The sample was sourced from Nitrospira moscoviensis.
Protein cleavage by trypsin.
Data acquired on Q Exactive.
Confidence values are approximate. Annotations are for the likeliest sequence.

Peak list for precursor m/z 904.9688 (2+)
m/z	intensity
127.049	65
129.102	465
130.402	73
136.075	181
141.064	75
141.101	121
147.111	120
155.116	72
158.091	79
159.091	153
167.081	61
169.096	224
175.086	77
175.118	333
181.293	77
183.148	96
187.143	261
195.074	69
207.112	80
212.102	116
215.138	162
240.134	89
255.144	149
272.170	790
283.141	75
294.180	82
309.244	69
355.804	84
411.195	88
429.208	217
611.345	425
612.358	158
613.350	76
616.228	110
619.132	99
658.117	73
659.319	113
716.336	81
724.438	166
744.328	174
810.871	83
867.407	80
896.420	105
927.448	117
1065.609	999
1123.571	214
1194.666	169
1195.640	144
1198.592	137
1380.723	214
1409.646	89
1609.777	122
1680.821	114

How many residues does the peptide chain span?
A total of 16 residues.

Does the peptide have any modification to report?
The answer is no.

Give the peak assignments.
y1-NH3 at 158.091, immonium W at 159.091, y1 at 175.118, b3-NH3 at 240.134, y2-NH3 at 255.144, y2 at 272.170, b5-H2O at 411.195, b5 at 429.208, y5 at 611.345, a7 at 716.336, y6 at 724.438, b7 at 744.328, y9 at 1065.609, y10 at 1194.666, b11 at 1198.592, y11 at 1380.723, y14 at 1609.777, y15 at 1680.821

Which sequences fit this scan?
KAGGDWEPMLLPIEPR, probability 0.99

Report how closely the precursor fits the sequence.
The deviation from the calculated m/z of 904.9718 is -3.3 ppm.

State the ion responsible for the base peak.
Peak m/z 1065.609 -> y9: the last 9 residues (PMLLPIEPR), charge 1+.

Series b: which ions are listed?
b5, b7 and b11.